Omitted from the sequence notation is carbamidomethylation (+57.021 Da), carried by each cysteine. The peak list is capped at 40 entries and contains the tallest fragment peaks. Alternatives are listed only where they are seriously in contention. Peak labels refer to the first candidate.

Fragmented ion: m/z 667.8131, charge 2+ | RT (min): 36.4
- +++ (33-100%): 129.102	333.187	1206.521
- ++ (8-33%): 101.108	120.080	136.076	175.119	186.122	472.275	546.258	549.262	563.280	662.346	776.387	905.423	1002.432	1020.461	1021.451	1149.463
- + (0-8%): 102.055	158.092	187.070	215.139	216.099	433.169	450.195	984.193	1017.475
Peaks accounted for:
| m/z | ion |
|---|---|
| 175.12 | y1 |
| 333.19 | y3 |
| 549.26 | y5 |
| 662.35 | y6 |
| 776.39 | y7 |
| 905.42 | y8 |
| 1020.46 | y9 |
| 1206.52 | y11 |
| 186.12 | b2 |
| 1002.43 | b9 |
| 158.09 | y1-NH3 |
| 101.11 | a1 |
| 187.07 | internal-GE |
| 215.14 | internal-LT |
| 102.06 | imm E |
Peptide: KGEDENLTDTGR
Posterior probability: 0.99
Calculated mass: 1333.6110 Da
Precursor error: +0.5 ppm
Matched intensity: 57%
Bonds covered: 9 of 11
From protein: Titin isoform X1 (ttn.1, A0AC58GHJ4)
Residues: 14340-14351
Organism: Danio rerio
Measured neutral mass: 1333.612 Da
Order taken from the database: T8-D9, T10-G11

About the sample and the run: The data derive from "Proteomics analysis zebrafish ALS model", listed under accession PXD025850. The biological source of the sample is Danio rerio. The sample: material: whole larvae; time: 6 days post fertilization. The digestion used trypsin. Instrument: Q Exactive.